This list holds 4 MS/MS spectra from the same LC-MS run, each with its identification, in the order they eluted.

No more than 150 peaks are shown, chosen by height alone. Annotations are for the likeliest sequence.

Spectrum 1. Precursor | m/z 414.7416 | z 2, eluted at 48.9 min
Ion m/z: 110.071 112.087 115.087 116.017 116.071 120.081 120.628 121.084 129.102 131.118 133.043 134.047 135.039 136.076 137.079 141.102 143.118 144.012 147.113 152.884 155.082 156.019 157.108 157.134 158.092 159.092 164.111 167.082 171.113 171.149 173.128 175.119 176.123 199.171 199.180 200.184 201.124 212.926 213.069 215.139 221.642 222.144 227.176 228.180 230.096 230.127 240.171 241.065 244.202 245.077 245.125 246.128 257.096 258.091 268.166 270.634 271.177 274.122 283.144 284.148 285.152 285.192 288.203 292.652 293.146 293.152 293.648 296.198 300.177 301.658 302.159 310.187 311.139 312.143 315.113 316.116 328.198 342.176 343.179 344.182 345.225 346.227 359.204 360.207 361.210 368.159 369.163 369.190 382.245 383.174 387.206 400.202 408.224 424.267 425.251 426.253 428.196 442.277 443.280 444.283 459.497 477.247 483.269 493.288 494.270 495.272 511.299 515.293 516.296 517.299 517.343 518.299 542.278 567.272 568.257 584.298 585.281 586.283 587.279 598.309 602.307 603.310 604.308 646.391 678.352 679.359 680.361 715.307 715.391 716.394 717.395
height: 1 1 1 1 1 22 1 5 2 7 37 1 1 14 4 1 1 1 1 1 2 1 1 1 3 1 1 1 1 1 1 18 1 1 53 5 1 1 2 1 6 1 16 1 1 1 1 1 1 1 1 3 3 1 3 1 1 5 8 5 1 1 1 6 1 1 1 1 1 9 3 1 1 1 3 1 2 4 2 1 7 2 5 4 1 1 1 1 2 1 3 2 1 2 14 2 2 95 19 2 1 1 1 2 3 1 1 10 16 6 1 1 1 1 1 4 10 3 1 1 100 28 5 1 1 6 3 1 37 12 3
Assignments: 175.119 -> y1 +R, 288.203 -> y2 +L, 345.225 -> y3 +G, 442.277 -> y4 +P, 221.642 -> y4^2, 602.307 -> y5 +C(cam), 301.658 -> y5^2, 715.391 -> y6 +L, 227.176 -> b2 +IL, 387.206 -> b3 +C(cam), 157.108 -> y1-H2O, 158.092 -> y1-NH3, 271.177 -> y2-NH3, 328.198 -> y3-NH3, 424.267 -> y4-H2O, 425.251 -> y4-NH3, 585.281 -> y5-NH3, 293.146 -> y5-NH3^2, 199.180 -> a2, 143.118 -> int GL-CO, 155.082 -> int PG, 171.113 -> int GL, 230.096 -> int C(cam)P-CO, 246.128 -> int LC(cam)-CO, 258.091 -> int C(cam)P, 268.166 -> int PGL, 274.122 -> int LC(cam), 315.113 -> int C(cam)PG, 428.196 -> int LC(cam)PG, 112.087 -> immonium R-NH3, 133.043 -> immonium C(cam), 134.047 -> immonium C(cam) M+1, 176.123 -> y1 M+1, 200.184 -> a2 M+1, 222.144 -> y4^2 M+1, 228.180 -> b2 M+1, 302.159 -> y5^2 M+1, 316.116 -> int C(cam)PG M+1, 346.227 -> y3 M+1, 426.253 -> y4-NH3 M+1, 443.280 -> y4 M+1, 444.283 -> y4 M+2, 586.283 -> y5-NH3 M+1, 603.310 -> y5 M+1, 604.308 -> y5 M+2, 716.394 -> y6 M+1, 717.395 -> y6 M+2
ID: ILC(cam)PGLR
Reliability: confident
Modifications: carbamidomethylation on C3; Monoisotopic mass: 827.4687 Da; Observed mass: 827.469 Da; Order not fixed by the main ion series: none
Likely co-fragmented peptide: FYGVPSR/2 at m/z 413.22, with 311.139 -> b2, 359.204 -> y3, 368.159 -> b3, 515.293 -> y5, 678.352 -> y6

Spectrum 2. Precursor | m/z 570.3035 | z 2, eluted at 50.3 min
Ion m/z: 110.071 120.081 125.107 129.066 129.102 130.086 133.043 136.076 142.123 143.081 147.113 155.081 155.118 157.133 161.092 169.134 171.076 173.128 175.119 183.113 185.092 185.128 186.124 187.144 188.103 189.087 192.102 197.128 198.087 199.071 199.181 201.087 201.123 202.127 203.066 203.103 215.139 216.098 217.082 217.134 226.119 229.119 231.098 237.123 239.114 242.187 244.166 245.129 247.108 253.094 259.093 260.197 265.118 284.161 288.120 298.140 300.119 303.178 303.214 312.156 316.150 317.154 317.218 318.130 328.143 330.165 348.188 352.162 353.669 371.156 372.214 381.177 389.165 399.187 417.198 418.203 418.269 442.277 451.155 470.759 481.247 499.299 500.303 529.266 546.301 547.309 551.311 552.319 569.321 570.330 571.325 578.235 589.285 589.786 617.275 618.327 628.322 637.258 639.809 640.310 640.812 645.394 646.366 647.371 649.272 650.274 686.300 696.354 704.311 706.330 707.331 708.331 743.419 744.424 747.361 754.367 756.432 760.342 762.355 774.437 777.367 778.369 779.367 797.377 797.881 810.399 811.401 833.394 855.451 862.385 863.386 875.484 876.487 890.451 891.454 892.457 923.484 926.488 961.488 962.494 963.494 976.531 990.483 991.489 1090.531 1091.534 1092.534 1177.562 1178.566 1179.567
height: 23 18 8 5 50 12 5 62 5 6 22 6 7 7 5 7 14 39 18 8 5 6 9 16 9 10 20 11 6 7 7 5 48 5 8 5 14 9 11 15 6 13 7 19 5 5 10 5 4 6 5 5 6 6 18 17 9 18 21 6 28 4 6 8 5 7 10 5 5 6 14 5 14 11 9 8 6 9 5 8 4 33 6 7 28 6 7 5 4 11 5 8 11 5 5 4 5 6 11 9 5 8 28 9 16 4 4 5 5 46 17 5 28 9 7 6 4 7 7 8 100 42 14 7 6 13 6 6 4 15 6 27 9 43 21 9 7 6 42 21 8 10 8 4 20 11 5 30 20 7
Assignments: 147.113 -> y1 +K, 260.197 -> y2 +L, 317.218 -> y3 +G, 418.269 -> y4 +T, 645.394 -> y6 +NL, 774.437 -> y7 +E, 875.484 -> y8 +T, 976.531 -> y9 +T, 265.118 -> b2 +YT, 129.102 -> y1-H2O, 130.086 -> y1-NH3, 242.187 -> y2-H2O, 756.432 -> y7-H2O, 247.108 -> b2-H2O, 237.123 -> a2, 136.076 -> immonium Y, 876.487 -> y8 M+1
ID: YTTENLTGLK
Reliability: fairly confident
Modifications: none; Monoisotopic mass: 1138.5870 Da; Observed mass: 1138.592 Da; Order not fixed by the main ion series: N5-L6
Likely co-fragmented peptide: LSDLTSEAIAC(cam)GADRK/3 at m/z 569.62, with 201.123 -> b2, 303.214 -> y2, 316.150 -> b3, 546.301 -> y5, 706.330 -> y6, 777.367 -> y7, 890.451 -> y8, 961.488 -> y9, 1090.531 -> y10, 1177.562 -> y11

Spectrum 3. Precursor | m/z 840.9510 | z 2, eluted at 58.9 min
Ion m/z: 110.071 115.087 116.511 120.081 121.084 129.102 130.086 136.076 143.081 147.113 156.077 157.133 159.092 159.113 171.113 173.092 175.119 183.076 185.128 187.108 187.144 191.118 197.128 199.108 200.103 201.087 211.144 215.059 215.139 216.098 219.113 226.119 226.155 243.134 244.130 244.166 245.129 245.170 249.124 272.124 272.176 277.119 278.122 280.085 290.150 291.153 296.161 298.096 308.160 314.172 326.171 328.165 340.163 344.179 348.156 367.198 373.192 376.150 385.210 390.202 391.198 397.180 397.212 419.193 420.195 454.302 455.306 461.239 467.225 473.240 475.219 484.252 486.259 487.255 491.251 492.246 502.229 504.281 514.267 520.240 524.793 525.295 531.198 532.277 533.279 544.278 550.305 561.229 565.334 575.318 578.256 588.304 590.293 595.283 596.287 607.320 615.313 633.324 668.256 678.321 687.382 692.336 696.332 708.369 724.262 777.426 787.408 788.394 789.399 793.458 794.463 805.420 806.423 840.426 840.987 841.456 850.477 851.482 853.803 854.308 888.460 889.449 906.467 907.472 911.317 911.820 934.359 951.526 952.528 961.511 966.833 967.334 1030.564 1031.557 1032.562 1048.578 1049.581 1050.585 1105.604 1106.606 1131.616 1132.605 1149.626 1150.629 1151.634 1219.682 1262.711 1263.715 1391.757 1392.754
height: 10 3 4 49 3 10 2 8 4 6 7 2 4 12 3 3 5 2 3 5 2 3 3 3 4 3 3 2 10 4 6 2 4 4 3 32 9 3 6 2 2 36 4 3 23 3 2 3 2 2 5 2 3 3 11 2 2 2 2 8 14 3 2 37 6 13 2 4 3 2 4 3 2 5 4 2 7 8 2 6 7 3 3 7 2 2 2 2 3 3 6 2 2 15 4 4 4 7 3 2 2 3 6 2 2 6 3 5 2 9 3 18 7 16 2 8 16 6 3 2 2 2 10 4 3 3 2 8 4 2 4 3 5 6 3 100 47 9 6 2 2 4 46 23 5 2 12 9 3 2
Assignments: 147.113 -> y1 +K, 244.166 -> y2 +P, 454.302 -> y4 +PI, 793.458 -> y7 +PNQ, 850.477 -> y8 +G, 951.526 -> y9 +T, 1048.578 -> y10 +P, 524.793 -> y10^2, 1149.626 -> y11 +T, 575.318 -> y11^2, 1262.711 -> y12 +I, 1391.757 -> y13 +E, 143.081 -> b2 +AA, 290.150 -> b3 +F, 419.193 -> b4 +E, 532.277 -> b5 +I, 633.324 -> b6 +T, 129.102 -> y1-H2O, 130.086 -> y1-NH3, 226.155 -> y2-H2O, 565.334 -> y5-NH3, 1030.564 -> y10-H2O, 1031.557 -> y10-NH3, 1131.616 -> y11-H2O, 1132.605 -> y11-NH3, 687.382 -> y13-H2O^2, 514.267 -> b5-H2O, 615.313 -> b6-H2O, 115.087 -> a2, 391.198 -> a4, 504.281 -> a5, 171.113 -> int TP-CO, 187.144 -> int IT-CO, 191.118 -> int AF-CO, 197.128 -> int IT-H2O, 199.108 -> int TP, 211.144 -> int PI, 215.139 -> int IT, 219.113 -> int AF, 226.119 -> int QP, 243.134 -> int EI, 249.124 -> int FE-CO, 277.119 -> int FE, 326.171 -> int EIT-H2O, 340.163 -> int PNQ, 344.179 -> int EIT, 348.156 -> int AFE, 390.202 -> int FEI, 461.239 -> int AFEI, 467.225 -> int PTGPN, 491.251 -> int FEIT, 595.283 -> int PTGPNQ, 120.081 -> immonium F, 121.084 -> immonium F M+1, 245.170 -> y2 M+1, 278.122 -> int FE M+1, 291.153 -> b3 M+1, 420.195 -> b4 M+1, 455.306 -> y4 M+1, 525.295 -> y10^2 M+1, 533.279 -> b5 M+1, 596.287 -> int PTGPNQ M+1, 794.463 -> y7 M+1, 851.482 -> y8 M+1, 952.528 -> y9 M+1, 1032.562 -> y10-NH3 M+1, 1049.581 -> y10 M+1, 1050.585 -> y10 M+2, 1150.629 -> y11 M+1, 1151.634 -> y11 M+2, 1263.715 -> y12 M+1, 1392.754 -> y13 M+1
ID: AAFEITPTGPNQPIPK
Reliability: confident
Modifications: none; Monoisotopic mass: 1679.8883 Da; Observed mass: 1679.887 Da; Order not fixed by the main ion series: P10-Q12, P13-I14

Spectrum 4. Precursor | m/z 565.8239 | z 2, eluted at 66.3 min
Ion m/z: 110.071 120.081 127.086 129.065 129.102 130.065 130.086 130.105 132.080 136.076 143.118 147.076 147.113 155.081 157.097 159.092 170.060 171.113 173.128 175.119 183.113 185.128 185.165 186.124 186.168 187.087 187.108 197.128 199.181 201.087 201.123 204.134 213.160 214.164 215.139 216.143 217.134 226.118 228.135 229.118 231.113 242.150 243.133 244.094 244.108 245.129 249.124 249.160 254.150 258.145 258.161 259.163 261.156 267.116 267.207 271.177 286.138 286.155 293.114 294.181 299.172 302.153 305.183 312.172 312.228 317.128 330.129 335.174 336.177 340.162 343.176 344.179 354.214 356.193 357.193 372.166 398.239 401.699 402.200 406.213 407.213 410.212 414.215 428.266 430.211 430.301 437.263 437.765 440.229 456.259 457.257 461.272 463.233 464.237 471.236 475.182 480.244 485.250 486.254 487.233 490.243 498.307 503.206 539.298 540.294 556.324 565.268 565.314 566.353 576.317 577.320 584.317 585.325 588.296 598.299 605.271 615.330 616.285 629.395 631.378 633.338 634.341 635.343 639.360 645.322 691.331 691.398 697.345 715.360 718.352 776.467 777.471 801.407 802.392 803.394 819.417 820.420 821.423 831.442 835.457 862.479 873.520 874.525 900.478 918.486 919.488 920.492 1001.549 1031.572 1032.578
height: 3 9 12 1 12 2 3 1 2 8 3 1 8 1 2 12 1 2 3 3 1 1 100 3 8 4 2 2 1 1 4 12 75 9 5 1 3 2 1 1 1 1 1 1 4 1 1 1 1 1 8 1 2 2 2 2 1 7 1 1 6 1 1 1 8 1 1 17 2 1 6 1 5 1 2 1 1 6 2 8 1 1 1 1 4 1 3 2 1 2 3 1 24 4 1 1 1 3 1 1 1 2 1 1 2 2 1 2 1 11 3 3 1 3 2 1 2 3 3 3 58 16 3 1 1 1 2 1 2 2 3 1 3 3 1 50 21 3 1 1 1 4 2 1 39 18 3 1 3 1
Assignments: 147.113 -> y1 +K, 204.134 -> y2 +G, 335.174 -> y3 +M, 406.213 -> y4 +A, 463.233 -> y5 +G, 576.317 -> y6 +L, 633.338 -> y7 +G, 819.417 -> y8 +W, 410.212 -> y8^2, 918.486 -> y9 +V, 1031.572 -> y10 +I, 213.160 -> b2 +VI, 312.228 -> b3 +V, 498.307 -> b4 +W, 129.102 -> y1-H2O, 130.086 -> y1-NH3, 186.124 -> y2-H2O, 187.108 -> y2-NH3, 802.392 -> y8-NH3, 401.699 -> y8-NH3^2, 185.165 -> a2, 129.065 -> int GA, 143.118 -> int GL-CO, 171.113 -> int GL, 228.135 -> int GLG, 242.150 -> int LGA, 244.108 -> int WG, 258.161 -> int VW-CO, 286.155 -> int VW, 299.172 -> int GLGA, 317.128 -> int GAMG, 343.176 -> int VWG, 357.193 -> int WGL, 414.215 -> int WGLG, 456.259 -> int IVWG, 159.092 -> immonium W, 130.105 -> y1-H2O M+1, 186.168 -> a2 M+1, 214.164 -> b2 M+1, 259.163 -> int VW-CO M+1, 336.177 -> y3 M+1, 344.179 -> int VWG M+1, 402.200 -> y8-NH3^2 M+1, 407.213 -> y4 M+1, 464.237 -> y5 M+1, 577.320 -> y6 M+1, 634.341 -> y7 M+1, 635.343 -> y7 M+2, 803.394 -> y8-NH3 M+1, 820.420 -> y8 M+1, 821.423 -> y8 M+2, 919.488 -> y9 M+1, 920.492 -> y9 M+2, 1032.578 -> y10 M+1
ID: VIVWGLGAMGK
Reliability: confident
Modifications: none; Monoisotopic mass: 1129.6318 Da; Observed mass: 1129.633 Da; Order not fixed by the main ion series: none
Likely co-fragmented peptide: MGLLLDMSPR/2 at m/z 566.80, with 175.119 -> y1, 302.153 -> b3, 490.243 -> y4, 605.271 -> y5, 718.352 -> y6, 831.442 -> y7, 1001.549 -> y9

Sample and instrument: The digesting enzyme was trypsin. Instrument = Orbitrap Exploris 480; fragmentation = HCD.